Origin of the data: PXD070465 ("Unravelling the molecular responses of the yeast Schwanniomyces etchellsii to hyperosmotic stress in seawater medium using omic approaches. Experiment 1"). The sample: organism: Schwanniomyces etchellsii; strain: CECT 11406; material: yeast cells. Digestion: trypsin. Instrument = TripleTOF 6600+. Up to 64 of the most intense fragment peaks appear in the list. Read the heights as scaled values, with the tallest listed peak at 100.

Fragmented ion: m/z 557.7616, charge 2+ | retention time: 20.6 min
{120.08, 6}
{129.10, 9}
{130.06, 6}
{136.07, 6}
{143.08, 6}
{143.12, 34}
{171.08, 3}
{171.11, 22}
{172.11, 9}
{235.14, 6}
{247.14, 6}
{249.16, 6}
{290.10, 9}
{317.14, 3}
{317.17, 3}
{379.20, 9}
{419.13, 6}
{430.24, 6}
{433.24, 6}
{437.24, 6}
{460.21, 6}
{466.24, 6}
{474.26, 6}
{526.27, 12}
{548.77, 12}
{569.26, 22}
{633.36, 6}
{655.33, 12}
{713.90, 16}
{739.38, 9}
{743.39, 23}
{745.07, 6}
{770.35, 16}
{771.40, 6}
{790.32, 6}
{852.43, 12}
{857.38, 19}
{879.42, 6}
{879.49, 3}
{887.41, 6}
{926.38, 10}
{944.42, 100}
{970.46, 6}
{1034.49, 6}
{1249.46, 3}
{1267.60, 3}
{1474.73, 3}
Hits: {"GISSDEFFGR": "confident, 99%"}
Modified residues: none
Molecular formula: C49H71N13O17
Calculated mass: 1113.5091 Da
Precursor error: -0.4 ppm
Explained intensity: 49%
Order not fixed by the main ion series: G1-I2, F7-R10
Identified fragments:
mz,ion
120.08,imm. F
143.12,a2
171.11,b2
460.21,b5
526.27,y4
548.77,p-18^2
655.33,y5
770.35,y6
857.38,y7
926.38,y8-18
944.42,y8